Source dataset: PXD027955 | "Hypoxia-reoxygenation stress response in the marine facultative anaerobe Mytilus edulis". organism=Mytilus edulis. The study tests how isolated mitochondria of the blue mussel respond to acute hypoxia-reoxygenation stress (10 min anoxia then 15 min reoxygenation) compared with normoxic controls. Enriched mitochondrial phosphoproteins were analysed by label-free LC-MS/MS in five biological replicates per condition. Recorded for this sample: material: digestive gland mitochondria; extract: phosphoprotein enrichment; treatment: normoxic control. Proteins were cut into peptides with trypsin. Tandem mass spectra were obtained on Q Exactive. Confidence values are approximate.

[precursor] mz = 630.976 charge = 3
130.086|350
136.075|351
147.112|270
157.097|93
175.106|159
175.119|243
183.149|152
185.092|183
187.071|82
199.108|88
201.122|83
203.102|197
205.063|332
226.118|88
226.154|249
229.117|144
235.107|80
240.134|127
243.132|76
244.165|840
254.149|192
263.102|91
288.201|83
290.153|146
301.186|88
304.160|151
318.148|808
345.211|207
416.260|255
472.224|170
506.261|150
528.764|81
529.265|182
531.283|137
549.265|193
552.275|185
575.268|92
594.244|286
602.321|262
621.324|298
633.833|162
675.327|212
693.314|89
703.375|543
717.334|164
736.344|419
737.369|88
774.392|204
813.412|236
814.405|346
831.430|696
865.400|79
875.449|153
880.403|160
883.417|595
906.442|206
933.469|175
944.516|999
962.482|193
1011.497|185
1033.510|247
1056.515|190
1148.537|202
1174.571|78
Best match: TTEKDAAYKFDFETPK 0.99
Modified residues: none | Molecular formula: C86H127N19O29 | Calculated mass: 1889.9047 Da | Bond coverage: 10 of 15 | Protein: Amine oxidase (MEDL_41478, A0A8S3TAR4) | Residues: 452-467 | Species: Mytilus edulis | Measured neutral mass: 1889.906 Da | Residues the ladder does not order: E3-D5, F12-E13
Peak identities:
- y1-NH3, 130.086
- imm. Y, 136.075
- y1, 147.112
- a2, 175.106
- b2-H2O, 185.092
- b2, 203.102
- y2-H2O, 226.154
- y4-NH3++, 229.117
- y2, 244.165
- y3, 345.211
- y8++, 506.261
- b5, 575.268
- y5, 621.324
- b7, 717.334
- y6, 736.344
- y7-H2O, 865.400
- b8, 880.403
- y7, 883.417
- y8, 1011.497
- y9, 1174.571
Likely co-fragmented peptide: IDASTVEIEER, charge 2, m/z 631.31; its peaks: y1 175.119, y2 304.160, y5 675.327, y6 774.392, y7 875.449, y8 962.482, y9 1033.510, y10 1148.537